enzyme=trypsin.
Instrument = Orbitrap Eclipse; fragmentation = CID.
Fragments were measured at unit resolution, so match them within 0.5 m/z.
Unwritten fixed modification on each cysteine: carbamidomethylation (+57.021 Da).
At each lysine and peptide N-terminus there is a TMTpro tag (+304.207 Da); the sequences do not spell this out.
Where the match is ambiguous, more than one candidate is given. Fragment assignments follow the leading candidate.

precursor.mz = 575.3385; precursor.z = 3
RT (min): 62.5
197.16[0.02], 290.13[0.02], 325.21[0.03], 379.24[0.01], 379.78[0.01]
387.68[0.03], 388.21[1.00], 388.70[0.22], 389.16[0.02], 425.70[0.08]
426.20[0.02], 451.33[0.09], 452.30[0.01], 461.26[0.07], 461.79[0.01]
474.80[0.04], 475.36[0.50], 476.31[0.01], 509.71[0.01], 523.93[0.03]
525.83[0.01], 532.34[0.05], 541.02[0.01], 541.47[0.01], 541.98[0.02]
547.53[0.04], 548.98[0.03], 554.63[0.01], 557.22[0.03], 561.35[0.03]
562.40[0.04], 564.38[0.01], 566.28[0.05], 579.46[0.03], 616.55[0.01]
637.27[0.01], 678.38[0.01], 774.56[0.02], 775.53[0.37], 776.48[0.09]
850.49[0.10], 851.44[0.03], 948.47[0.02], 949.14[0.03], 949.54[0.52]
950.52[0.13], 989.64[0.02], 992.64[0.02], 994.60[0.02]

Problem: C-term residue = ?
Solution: Residue: lysine (K).

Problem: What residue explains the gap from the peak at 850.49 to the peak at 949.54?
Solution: It works out to 99.05, which fits valine (V) (residue mass 99.07).

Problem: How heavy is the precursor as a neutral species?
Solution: From (m/z − 1.00728) × 3 we get 1722.994 Da.

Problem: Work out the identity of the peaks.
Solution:
ion	m/z
y(1)+ +K	451.33
y(2)+ +Q	579.46
y(2)++	290.13
y(4)+ +PV	775.53
b(6)+	850.49
b(6)++	425.70
b(7)+ +V	949.54
b(7)++	475.36
b(8)++ +P	523.93
y(2)-H2O+	561.35
y(2)-NH3+	562.40
b(5)-H2O++ or y(4)++	388.21
y(1)+ isotope	452.30
y(4)+ isotope	776.48
b(6)+ isotope	851.44
b(7)+ isotope	950.52

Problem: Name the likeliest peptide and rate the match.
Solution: ASCLGGVPVQK (99%)

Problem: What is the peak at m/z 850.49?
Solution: The ion at m/z 850.49 is b(6)+, corresponding to the first 6 residues (ASCLGG), charge 1+.

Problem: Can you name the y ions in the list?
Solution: y1, y2 and y4.